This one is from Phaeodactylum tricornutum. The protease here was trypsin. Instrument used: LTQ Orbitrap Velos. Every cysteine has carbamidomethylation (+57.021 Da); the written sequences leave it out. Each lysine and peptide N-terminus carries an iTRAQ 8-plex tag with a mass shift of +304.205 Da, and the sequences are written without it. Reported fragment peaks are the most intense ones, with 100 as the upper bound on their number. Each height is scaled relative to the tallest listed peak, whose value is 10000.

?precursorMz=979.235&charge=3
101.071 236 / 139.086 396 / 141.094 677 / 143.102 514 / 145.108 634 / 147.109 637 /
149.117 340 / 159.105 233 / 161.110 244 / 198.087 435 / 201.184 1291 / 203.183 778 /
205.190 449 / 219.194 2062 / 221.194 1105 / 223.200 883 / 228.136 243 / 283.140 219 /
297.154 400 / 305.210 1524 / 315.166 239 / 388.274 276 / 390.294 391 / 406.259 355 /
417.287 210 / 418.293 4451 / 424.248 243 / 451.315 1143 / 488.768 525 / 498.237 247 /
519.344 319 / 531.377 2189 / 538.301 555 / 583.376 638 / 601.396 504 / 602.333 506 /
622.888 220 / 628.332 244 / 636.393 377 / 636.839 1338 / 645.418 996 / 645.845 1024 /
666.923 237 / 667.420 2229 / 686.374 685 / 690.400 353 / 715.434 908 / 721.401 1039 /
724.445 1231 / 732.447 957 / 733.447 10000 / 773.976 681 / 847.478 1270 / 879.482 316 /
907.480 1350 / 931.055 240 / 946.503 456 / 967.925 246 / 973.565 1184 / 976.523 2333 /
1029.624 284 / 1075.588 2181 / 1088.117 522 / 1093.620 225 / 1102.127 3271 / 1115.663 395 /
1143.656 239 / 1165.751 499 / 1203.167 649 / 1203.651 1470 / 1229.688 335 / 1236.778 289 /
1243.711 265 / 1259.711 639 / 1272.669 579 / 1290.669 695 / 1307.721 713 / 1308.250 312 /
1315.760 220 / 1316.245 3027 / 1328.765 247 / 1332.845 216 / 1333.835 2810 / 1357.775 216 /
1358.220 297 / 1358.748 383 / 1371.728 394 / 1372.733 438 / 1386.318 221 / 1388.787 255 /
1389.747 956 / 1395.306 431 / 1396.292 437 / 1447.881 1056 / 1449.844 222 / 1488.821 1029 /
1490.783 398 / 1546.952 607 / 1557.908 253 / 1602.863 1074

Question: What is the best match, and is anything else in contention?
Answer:
#1 IINSDEVQSVVNPAKPGQK	99%

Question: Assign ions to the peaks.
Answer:
733.447  y4
418.293  b1
1102.127  b15²⁺
1333.835  y7
976.523  b6
667.420  y7²⁺
531.377  b2
1075.588  b7
305.210  tag ion
1203.651  b8
847.478  b5
724.445  y8²⁺
973.565  p-NH3³⁺
451.315  y1
1602.863  b12
1447.881  y8
1488.821  b11
645.418  b3
732.447  b4
1389.747  b10
715.434  b4-NH3
1290.669  b9
773.976  y9²⁺
1203.167  y17²⁺
1259.711  y18²⁺
583.376  y5²⁺
1546.952  y9
1272.669  b9-H2O
601.396  int(PAK)
1165.751  y5
1372.733  b10-NH3
297.154  int(INS-H2O)
1371.728  b10-H2O
390.294  a1
636.393  y3
1236.778  y6
931.055  y12²⁺
315.166  int(INS)
101.071  Imm-Q
1093.620  b15-NH3²⁺
283.140  int(NPA)

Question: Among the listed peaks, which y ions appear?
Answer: y1, y3, y4, y5, y6, y7, y8, y9, y12, y17 and y18.